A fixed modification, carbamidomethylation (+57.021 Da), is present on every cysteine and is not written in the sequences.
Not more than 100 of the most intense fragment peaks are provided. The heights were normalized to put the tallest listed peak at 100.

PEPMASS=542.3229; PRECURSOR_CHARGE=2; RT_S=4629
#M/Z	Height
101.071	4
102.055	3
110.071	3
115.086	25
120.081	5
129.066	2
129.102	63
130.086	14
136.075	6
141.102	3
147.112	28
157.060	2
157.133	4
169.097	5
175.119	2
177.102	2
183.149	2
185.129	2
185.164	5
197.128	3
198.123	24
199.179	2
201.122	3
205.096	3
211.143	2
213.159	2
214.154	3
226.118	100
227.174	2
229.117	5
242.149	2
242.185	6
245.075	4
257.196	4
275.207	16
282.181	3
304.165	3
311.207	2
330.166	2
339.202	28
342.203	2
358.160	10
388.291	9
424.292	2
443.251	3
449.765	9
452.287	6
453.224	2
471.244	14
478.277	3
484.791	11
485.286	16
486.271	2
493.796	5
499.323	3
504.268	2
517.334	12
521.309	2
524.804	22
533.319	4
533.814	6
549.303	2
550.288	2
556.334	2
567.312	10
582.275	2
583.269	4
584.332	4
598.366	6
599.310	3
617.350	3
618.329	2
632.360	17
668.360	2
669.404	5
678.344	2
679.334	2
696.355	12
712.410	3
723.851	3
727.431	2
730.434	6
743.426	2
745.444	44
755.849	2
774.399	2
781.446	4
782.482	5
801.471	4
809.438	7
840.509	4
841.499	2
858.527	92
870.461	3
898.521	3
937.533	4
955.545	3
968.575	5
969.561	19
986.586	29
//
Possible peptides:
#1 PQIIDELKK [firm, 99%]
PTMs: none
Molecular formula: C49H86N12O15
Calculated monoisotopic mass: 1082.6336 Da
Precursor mass error: -2.1 ppm
Backbone bonds with an ion: 8 of 8
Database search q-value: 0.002
From protein: methylmalonyl-CoA mutase (DWX27_18860, A0A3E4I5R5)
Residues: 655-663
Species: Bacteroides intestinalis
Peak assignments: {"147.112": "y1", "275.207": "y2", "388.291": "y3", "517.334": "y4", "632.360": "y5", "745.444": "y6", "858.527": "y7", "986.586": "y8", "493.796": "y8++", "226.118": "b2", "339.202": "b3", "452.287": "b4", "567.312": "b5", "696.355": "b6", "809.438": "b7", "937.533": "b8", "129.102": "y1-H2O", "130.086": "y1-NH3", "257.196": "y2-H2O", "499.323": "y4-H2O", "727.431": "y6-H2O", "840.509": "y7-H2O", "841.499": "y7-NH3", "968.575": "y8-H2O", "969.561": "y8-NH3", "484.791": "y8-H2O++", "485.286": "y8-NH3++", "549.303": "b5-H2O", "550.288": "b5-NH3", "678.344": "b6-H2O", "679.334": "b6-NH3", "198.123": "a2", "311.207": "a3", "424.292": "a4", "668.360": "a6", "781.446": "a7", "533.319": "precursor-H2O++", "533.814": "precursor-NH3++", "199.179": "internal II-CO", "201.122": "internal ID-CO", "214.154": "internal QI-CO", "227.174": "internal II", "229.117": "internal ID", "242.149": "internal QI", "242.185": "internal LK", "245.075": "internal DE", "342.203": "internal IID", "358.160": "internal IDE", "471.244": "internal IIDE", "101.071": "imm(Q)", "102.055": "imm(E)"}

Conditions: Enzymatic digestion was performed using trypsin. Which instrument and fragmentation? Orbitrap Exploris 480 and HCD.